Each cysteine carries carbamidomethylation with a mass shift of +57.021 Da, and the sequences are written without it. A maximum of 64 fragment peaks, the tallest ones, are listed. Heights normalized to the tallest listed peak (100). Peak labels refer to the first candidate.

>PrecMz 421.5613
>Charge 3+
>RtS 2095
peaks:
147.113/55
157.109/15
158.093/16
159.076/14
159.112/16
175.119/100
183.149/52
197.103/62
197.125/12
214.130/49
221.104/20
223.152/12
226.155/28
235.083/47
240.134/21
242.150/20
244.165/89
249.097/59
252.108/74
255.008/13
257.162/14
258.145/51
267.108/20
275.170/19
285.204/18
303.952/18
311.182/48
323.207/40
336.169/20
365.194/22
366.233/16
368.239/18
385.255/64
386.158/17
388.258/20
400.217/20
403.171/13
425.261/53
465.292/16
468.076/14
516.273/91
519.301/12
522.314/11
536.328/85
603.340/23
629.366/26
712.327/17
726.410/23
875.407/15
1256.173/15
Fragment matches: y1 at 147.11 | y2 at 275.17 | y3 at 388.26 | y4 at 519.30 | b2 at 285.20 | b7 at 875.41 | y2-H2O at 257.16 | y2-NH3 at 258.15 | b4-H2O at 465.29
Possible peptides:
1. RKPTTCMLQK, 0.90
Modified residues: only the fixed ones | Monoisotopic mass: 1261.6635 Da | Mass error: -1.1 ppm | Bonds covered: 5 of 9 | Measured neutral mass: 1261.662 Da | Order not fixed by the main ion series: R1-K2, P3-C6

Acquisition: The sample comes from Homo sapiens. Recorded for this sample: material: primary meningeal cells; extract: tryptic digest, total proteome. Digestion of the proteins employed trypsin. MS/MS acquired on Q Exactive HF.